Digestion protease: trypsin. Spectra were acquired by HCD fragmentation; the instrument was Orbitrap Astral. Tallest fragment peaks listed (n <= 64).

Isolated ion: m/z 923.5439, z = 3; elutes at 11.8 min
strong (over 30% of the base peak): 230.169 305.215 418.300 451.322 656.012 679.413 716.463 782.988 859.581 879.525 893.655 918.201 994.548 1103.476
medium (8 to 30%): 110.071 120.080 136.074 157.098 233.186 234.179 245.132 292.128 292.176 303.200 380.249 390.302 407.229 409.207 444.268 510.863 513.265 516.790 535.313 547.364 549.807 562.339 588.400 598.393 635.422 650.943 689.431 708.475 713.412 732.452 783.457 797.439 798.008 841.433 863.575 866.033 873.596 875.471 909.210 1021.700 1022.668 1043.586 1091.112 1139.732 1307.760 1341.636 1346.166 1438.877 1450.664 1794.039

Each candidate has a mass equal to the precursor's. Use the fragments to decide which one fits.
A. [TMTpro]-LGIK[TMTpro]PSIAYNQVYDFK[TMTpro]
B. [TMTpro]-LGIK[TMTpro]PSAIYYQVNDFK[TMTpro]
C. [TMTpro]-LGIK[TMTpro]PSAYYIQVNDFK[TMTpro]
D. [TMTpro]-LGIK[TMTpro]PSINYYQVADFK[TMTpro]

D, namely [TMTpro]-LGIK[TMTpro]PSINYYQVADFK[TMTpro].

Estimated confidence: 0.99
Peaks accounted for:
- 451.32: y1
- 598.39: y2
- 713.41: y3
- 1091.11: y13(2+)
- 418.30: b1
- 588.40: b3
- 510.86: b4(2+)
- 716.46: b8(2+)
- 798.01: b9(2+)
- 879.53: b10(2+)
- 994.55: y6-NH3
- 390.30: a1
- 120.08: imm F
- 136.07: imm Y
- 305.22: cleaved tag